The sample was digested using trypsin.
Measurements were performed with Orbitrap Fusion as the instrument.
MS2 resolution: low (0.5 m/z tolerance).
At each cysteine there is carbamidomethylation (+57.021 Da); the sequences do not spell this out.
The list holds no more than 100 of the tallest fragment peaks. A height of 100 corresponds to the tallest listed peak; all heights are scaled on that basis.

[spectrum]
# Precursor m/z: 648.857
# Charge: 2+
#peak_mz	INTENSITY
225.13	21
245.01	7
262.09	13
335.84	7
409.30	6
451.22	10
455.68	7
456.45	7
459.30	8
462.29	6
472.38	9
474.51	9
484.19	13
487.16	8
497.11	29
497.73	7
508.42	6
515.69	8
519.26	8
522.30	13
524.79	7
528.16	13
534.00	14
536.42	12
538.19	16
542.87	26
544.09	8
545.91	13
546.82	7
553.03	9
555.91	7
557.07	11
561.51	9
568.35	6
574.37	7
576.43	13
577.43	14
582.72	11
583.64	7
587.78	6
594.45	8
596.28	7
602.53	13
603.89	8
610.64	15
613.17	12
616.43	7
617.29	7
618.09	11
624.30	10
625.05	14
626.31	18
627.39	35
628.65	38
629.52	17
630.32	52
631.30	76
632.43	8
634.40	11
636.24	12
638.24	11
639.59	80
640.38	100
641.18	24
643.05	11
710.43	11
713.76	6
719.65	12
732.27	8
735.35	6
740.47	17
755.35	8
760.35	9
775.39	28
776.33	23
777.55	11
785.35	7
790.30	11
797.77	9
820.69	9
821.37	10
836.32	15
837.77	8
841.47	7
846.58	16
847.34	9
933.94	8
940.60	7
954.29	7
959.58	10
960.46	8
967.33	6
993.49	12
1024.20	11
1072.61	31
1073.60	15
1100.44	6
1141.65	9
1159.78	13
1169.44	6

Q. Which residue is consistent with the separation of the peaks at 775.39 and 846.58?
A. The residue mass of alanine (A) is 71.04, which matches the gap of 71.19.

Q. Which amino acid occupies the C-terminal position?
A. That is arginine (R).

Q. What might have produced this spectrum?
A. HSLLAFAPGEVR [high]

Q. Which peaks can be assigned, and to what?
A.
  225.13 b2
  451.22 b4
  522.30 b5
  628.65 y6
  629.52 y6 isotope
  639.59 parent-H2O^2
  740.47 b7
  775.39 y7
  846.58 y8
  959.58 y9
  960.46 y9 isotope
  1072.61 y10
  1073.60 y10 isotope
  1141.65 y11-H2O
  1159.78 y11

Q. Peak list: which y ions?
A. y6, y7, y8, y9, y10 and y11.

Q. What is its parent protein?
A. Phosphoglycerate mutase family protein (KP509_12G076600, A0A8T2TTJ8), residues 349 to 360.

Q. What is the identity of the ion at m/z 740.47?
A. What appears at m/z 740.47 is b7, namely the first 7 residues (HSLLAFA), charge 1+.